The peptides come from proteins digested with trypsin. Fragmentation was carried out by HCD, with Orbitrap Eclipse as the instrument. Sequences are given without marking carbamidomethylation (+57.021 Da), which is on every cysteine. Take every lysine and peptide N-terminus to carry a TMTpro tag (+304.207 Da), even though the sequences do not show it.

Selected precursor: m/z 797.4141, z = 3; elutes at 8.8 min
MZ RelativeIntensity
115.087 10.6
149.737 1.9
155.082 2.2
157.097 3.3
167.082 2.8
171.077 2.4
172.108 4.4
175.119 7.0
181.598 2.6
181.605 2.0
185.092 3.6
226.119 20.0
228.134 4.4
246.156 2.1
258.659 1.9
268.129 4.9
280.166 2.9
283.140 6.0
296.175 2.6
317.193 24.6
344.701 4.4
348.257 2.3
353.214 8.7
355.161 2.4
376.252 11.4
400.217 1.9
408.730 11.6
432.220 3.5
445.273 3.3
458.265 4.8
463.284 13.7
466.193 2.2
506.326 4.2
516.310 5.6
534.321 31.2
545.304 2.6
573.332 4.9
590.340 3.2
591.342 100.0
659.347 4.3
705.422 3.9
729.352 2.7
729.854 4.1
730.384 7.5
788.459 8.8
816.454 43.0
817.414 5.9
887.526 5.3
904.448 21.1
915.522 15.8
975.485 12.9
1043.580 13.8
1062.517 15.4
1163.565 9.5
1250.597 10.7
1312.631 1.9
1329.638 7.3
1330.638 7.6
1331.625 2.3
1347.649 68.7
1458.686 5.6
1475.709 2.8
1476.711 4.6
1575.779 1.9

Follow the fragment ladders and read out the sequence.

The neutral mass of the precursor (m/z 797.4141, 3+) is 2389.220 Da.

y ladder as read from the C-terminus, with water plus a proton (19.018) as the base:
y1 175.119: +156.101 = R
y2 246.156: +71.037 = A
y3 317.193: +71.037 = A
y4 432.220: +115.027 = D
y5 545.304: +113.084 = L/I
y6 659.347: +114.043 = N
y7 730.384: +71.037 = A
y8 817.414: +87.030 = S
y9 904.448: +87.034 = S
y10 975.485: +71.037 = A
y11 1062.517: +87.032 = S
y12 1163.565: +101.048 = T
y13 1250.597: +87.032 = S
y14 1347.649: +97.052 = P
y15 1475.709: +128.060 = Q
End of the y ladder to MH+: 914.52 = a gap that this step does not resolve

From the N-terminus, the b series, with one proton (1.007) as its origin:
b1 376.252: +375.245 = A with the terminal +304.21
b2 463.284: +87.032 = S
b3 534.321: +71.037 = A
b4 591.342: +57.021 = G
b6 816.454: +225.112 = a gap, perhaps P + Q
b7 915.522: +99.068 = V
b8 1043.580: +128.058 = Q

Together the steps give ASAG<225.112>VQPSTSASSANLDAAR, with each open stretch written as its mass. Each L may be isoleucine.

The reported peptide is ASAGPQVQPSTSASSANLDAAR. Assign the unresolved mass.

225.112 Da is PQ, whose residues add up to 225.111.
The whole peptide comes to 2389.216 Da, against 2389.220 measured.

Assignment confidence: 99%
Identified fragments: int GP = 155.08, int PS-CO = 157.10, int PS-H2O = 167.08, y(1) = 175.12, int PS = 185.09, int PQ = 226.12, int QV = 228.13, y(2) = 246.16, int GPQ = 283.14, y(3) = 317.19, a(1) = 348.26, b(1) = 376.25, y(4) = 432.22, b(2)-H2O = 445.27, b(2) = 463.28, a(3) = 506.33, b(3)-H2O = 516.31, b(3) = 534.32, y(5) = 545.30, b(4)-H2O = 573.33, b(4) = 591.34, y(6) = 659.35, y(15)-H2O 2+ = 729.35, y(15)-H2O 2+ isotope = 729.85, y(7) = 730.38, a(6) = 788.46, b(6) = 816.45, y(8) = 817.41, a(7) = 887.53, y(9) = 904.45, b(7) = 915.52, y(10) = 975.49, b(8) = 1043.58, y(11) = 1062.52, y(12) = 1163.57, y(13) = 1250.60, y(14)-H2O = 1329.64, y(14)-H2O isotope = 1330.64, y(14) = 1347.65, y(15)-NH3 = 1458.69, y(15) = 1475.71, y(15) isotope = 1476.71